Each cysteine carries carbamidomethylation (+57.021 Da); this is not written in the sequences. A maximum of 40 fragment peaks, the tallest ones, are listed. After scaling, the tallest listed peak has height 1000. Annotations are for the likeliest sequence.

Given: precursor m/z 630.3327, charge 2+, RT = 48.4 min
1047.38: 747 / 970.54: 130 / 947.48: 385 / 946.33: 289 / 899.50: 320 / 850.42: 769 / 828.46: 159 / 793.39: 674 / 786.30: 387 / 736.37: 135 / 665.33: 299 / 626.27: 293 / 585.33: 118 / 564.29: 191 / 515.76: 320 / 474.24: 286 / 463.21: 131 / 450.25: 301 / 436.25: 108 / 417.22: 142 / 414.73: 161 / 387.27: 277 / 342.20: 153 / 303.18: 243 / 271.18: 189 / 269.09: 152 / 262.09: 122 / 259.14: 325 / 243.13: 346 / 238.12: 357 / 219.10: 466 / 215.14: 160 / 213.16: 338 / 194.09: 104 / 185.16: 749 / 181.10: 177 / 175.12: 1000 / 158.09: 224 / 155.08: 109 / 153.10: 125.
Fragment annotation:
a3	158.09
y2	219.10
b9^2+	414.73
b10^2+	450.25
b9	828.46
b10	899.50
b11	970.54
Rank 1: AGGSLKVTNAAAAE (confidence 90%)
Formula: C52H90N16O20
Calculated monoisotopic mass: 1258.6517 Da
Precursor mass error: -0.7 ppm
Intensity explained: 15%
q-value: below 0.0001
From protein: Large ribosomal subunit protein uL15 (rplO, Q5LW38)
Residues: 144-157
Measured neutral mass: 1258.651 Da

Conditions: Organisms in this study: Alteromonas macleodii and Ruegeria pomeroyi DSS-3. Digested with trypsin. Instrument of acquisition: Orbitrap Fusion.